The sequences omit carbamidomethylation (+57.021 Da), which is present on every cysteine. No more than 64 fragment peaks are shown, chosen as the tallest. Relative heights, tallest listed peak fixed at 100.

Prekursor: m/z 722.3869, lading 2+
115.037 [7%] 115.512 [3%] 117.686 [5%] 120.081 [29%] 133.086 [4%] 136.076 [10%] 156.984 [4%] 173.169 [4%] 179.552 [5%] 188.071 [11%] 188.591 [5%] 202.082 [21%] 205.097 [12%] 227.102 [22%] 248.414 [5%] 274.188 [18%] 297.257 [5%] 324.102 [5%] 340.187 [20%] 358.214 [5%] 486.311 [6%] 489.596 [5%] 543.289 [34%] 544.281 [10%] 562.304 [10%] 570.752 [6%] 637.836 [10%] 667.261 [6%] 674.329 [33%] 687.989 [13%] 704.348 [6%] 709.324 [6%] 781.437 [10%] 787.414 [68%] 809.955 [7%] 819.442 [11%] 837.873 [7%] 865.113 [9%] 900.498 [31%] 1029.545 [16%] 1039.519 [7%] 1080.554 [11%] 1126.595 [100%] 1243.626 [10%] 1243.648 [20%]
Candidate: LGFPEIIMPGDVR (confidence 99%)
Mods: none
Calculated mass: 1442.7592 Da
Bond coverage: 7 of 12
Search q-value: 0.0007
Organism: Homo sapiens
Precursor neutral mass: 1442.759 Da
Order not fixed by the main ion series: L1-F3, P9-D11, V12-R13
Fragment annotation:
m/z 120.081: imm. F
m/z 205.097: internal-GF
m/z 227.102: internal-PE
m/z 274.188: y2
m/z 340.187: internal-PEI
m/z 358.214: internal-IIM
m/z 543.289: y5
m/z 544.281: b5
m/z 674.329: y6
m/z 787.414: y7
m/z 900.498: y8
m/z 1029.545: y9
m/z 1126.595: y10

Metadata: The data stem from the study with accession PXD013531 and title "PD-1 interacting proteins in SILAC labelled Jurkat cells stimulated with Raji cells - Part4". The sample was taken from Homo sapiens. Recorded for this sample: strain: Jurkat T cells with heavy-labelled Raji B cells; material: PD-1-OST affinity-purified complexes from cell lysate; extract: Strep-Tactin affinity purification. The sample was digested using trypsin. MS used: Orbitrap Fusion Lumos. The software merged each recognised isotope cluster into one peak at charge 1.